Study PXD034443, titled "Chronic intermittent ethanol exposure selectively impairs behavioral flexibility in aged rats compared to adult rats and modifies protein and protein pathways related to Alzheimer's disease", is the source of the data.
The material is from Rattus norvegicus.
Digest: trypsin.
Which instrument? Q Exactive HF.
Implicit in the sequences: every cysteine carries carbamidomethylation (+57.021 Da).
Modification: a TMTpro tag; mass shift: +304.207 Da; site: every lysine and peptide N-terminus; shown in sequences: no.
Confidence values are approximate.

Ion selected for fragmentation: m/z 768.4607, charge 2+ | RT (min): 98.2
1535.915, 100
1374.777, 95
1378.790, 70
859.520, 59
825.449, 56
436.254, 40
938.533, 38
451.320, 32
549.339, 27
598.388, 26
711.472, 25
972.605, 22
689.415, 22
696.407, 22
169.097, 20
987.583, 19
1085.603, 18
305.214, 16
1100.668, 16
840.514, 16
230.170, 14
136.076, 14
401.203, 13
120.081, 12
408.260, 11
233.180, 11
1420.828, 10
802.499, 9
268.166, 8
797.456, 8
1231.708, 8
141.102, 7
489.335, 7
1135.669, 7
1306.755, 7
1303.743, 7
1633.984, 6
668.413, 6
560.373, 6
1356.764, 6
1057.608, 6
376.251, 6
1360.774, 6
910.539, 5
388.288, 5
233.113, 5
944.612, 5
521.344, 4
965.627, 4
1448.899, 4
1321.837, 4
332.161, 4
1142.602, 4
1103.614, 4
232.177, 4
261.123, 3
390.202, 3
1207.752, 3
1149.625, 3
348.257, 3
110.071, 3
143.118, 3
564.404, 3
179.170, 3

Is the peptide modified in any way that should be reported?
No, nothing to report.

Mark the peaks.
451.32 -> y1 +K, 598.39 -> y2 +F, 711.47 -> y3 +L, 840.51 -> y4 +E, 987.58 -> y5 +F, 1100.67 -> y6 +L, 436.25 -> b1 +M, 549.34 -> b2 +L, 696.41 -> b3 +F, 825.45 -> b4 +E, 938.53 -> b5 +L, 1085.60 -> b6 +F, 408.26 -> a1, 521.34 -> a2, 668.41 -> a3, 797.46 -> a4, 910.54 -> a5, 1057.61 -> a6, 1535.92 -> precursor, 390.20 -> int. LFE, 120.08 -> F immonium, 305.21 -> cleaved tag

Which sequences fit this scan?
MLFELFK
Est. probability: 0.99

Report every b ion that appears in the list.
b1, b2, b3, b4, b5 and b6.

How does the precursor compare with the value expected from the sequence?
With a calculated m/z of 768.4612, the error comes to -0.7 ppm.